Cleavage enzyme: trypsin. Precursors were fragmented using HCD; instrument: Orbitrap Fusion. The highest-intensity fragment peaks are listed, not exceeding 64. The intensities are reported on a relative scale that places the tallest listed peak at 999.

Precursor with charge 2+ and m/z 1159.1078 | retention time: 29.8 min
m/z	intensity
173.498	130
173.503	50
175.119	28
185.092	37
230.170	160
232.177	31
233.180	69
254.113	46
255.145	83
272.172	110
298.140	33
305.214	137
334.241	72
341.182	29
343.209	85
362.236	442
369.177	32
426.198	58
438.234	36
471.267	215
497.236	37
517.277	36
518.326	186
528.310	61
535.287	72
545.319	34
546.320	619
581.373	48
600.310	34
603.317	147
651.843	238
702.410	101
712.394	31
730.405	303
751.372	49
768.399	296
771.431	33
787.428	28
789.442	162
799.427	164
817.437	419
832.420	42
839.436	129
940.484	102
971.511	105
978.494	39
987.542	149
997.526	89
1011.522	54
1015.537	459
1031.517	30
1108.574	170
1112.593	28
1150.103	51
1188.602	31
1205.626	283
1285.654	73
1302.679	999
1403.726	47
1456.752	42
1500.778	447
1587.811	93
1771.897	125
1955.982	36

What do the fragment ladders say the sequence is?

The precursor sits at m/z 1159.1078 with charge 2+, so the neutral mass is 2316.201 Da.

y series, C-terminal end first, starting from the mass of water plus a proton (19.018):
y1 175.119: +156.101 = R
y2 272.172: +97.053 = P
y3 343.209: +71.037 = A
y4 471.267: +128.058 = Q
y5 600.310: +129.043 = E
y7 768.399: +168.089 = maybe A + P; order not shown
y8 839.436: +71.037 = A
y9 940.484: +101.048 = T
y10 1011.522: +71.038 = A
y11 1108.574: +97.052 = P
y12 1205.626: +97.052 = P
y13 1302.679: +97.053 = P
y14 1403.726: +101.047 = T
y15 1500.778: +97.052 = P
y16 1587.811: +87.033 = S
y18 1771.897: +184.086 = maybe P + S; order not shown
y20 1955.982: +184.085 = maybe P + S; order not shown
Difference between MH+ and the last y ion: 361.23 = G with the terminal +304.21

b series, read from the N-terminus, beginning at a proton (1.007):
b1 362.236: +361.229 = G with the terminal +304.21
b3 546.320: +184.084 = maybe P + S; order not shown
b5 730.405: +184.085 = maybe P + S; order not shown
b6 817.437: +87.032 = S
b8 1015.537: +198.100 = maybe P + T; order not shown
b9 1112.593: +97.056 = P

What the steps support is (tmtpro)-G{184.084}{184.085}SPTPPPATA{168.089}EQAPR; they leave the rest open.

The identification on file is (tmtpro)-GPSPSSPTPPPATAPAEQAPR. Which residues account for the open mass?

PS accounts for the 184.084 gap (calc. 184.085).
PS accounts for the 184.085 gap (calc. 184.085).
PA accounts for the 168.089 gap (calc. 168.090).
Total: 2316.203 Da calculated, 2316.201 Da from the precursor.

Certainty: firm
Interpreted peaks: 175.12 [y1]; 185.09 [int. PS]; 255.15 [y2-NH3]; 272.17 [y2]; 298.14 [int. PAE]; 305.21 [whole tag]; 334.24 [a1]; 341.18 [int. PATA]; 343.21 [y3]; 362.24 [b1]; 369.18 [int. PSPS]; 426.20 [int. PAEQ]; 438.23 [int. PPATA]; 471.27 [y4]; 497.24 [int. PAEQA]; 518.33 [a3]; 528.31 [b3-H2O]; 535.29 [int. PPPATA]; 546.32 [b3]; 600.31 [y5]; 603.32 [y12++]; 651.84 [y13++]; 702.41 [a5]; 712.39 [b5-H2O]; 730.41 [b5]; 751.37 [y7-NH3]; 768.40 [y7]; 789.44 [a6]; 799.43 [b6-H2O]; 817.44 [b6]; 839.44 [y8]; 940.48 [y9]; 978.49 [y20++]; 987.54 [a8]; 997.53 [b8-H2O]; 1011.52 [y10]; 1015.54 [b8]; 1108.57 [y11]; 1112.59 [b9]; 1150.10 [precursor-H2O++]; 1188.60 [y12-NH3]; 1205.63 [y12]; 1285.65 [y13-NH3]; 1302.68 [y13]; 1403.73 [y14]; 1500.78 [y15]; 1587.81 [y16]; 1771.90 [y18]; 1955.98 [y20]